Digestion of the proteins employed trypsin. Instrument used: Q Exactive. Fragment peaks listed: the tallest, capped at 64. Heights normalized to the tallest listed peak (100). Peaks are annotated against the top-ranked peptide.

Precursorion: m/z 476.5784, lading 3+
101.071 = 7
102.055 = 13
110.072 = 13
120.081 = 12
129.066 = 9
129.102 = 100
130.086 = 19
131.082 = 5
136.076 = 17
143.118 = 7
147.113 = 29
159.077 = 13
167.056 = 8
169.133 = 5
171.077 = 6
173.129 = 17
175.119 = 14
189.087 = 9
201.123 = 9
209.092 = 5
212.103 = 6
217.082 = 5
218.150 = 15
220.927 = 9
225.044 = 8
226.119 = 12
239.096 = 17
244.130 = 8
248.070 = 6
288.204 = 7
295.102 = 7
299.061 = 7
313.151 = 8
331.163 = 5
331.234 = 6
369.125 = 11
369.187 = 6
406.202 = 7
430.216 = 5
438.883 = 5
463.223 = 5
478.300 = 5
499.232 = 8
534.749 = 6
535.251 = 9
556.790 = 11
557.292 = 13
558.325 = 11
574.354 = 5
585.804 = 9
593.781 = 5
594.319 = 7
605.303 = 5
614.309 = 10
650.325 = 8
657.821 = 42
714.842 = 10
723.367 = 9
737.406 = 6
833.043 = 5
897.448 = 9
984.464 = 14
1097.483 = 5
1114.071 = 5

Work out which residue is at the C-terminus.
Lysine (K).

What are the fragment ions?
y1 at 147.113 | y2 at 218.150 | y3 at 331.234 | y5 at 574.354 | y7 at 897.448 | y9^2 at 556.790 | y10^2 at 614.309 | y11^2 at 657.821 | y11^3 at 438.883 | b2 at 201.123 | b9 at 1097.483 | y1-H2O at 129.102 | y1-NH3 at 130.086 | y10-H2O^2 at 605.303 | a2 at 173.129 | SDK-H2O internal at 313.151 | SDK internal at 331.163 | imm(Y) at 136.076 | y9^2+i at 557.292

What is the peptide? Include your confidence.
1. LSDKSC[Carbamidomethyl]YDKIAK 99%